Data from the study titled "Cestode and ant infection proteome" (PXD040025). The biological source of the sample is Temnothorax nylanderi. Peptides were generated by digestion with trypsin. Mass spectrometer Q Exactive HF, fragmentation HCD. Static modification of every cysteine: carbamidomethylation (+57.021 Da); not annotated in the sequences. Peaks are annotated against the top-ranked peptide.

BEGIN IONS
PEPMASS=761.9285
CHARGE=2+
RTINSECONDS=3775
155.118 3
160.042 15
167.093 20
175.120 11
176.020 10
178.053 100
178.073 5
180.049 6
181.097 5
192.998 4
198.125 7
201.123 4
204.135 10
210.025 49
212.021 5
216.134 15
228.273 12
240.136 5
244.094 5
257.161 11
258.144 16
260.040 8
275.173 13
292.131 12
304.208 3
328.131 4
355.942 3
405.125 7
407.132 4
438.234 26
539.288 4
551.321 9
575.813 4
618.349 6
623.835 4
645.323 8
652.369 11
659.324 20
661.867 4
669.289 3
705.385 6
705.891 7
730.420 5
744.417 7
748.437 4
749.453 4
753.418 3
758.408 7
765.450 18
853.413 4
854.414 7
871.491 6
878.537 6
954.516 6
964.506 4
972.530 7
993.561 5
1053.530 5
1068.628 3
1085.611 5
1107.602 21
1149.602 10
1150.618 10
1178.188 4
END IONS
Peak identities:
275.173  y2
438.234  y3
551.321  y4
652.369  y5
765.450  y6
878.537  y7
993.561  y8
1107.602  y9
618.349  y10²⁺
661.867  y11²⁺
705.385  y12²⁺
201.123  b2
645.323  b6
758.408  b7
871.491  b8
972.530  b9
1085.611  b10
257.161  y2-H2O
258.144  y2-NH3
748.437  y6-NH3
954.516  b9-H2O
753.418  precursor-NH3²⁺
705.891  y12²⁺+i
Rank 1: LSSKNDILTIYQK
Estimated probability: 99%
Also possible: nothing close
Modified residues: none | Calculated monoisotopic mass: 1521.8403 Da | Error: +1.4 ppm | Cleavages seen: 11 of 12 | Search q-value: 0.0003 | Measured neutral mass: 1521.842 Da